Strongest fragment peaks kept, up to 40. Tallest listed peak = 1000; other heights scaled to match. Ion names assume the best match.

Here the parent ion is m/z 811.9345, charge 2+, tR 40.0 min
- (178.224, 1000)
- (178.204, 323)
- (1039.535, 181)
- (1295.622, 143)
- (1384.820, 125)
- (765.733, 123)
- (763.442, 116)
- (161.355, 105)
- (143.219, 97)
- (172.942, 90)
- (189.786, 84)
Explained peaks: 1039.535 y8, 1295.622 y11
Potential peptides:
- ITIGQAPTEK(gg)GHTR: low
Neutral mass: 1621.854 Da

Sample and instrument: Species sampled: Homo sapiens. Recorded for this sample: strain: HEK293T; material: cells; extract: K-ε-GG ubiquitin remnant peptide enrichment. Proteolytic enzyme: trypsin. Run on Orbitrap Fusion Lumos, fragmented with HCD.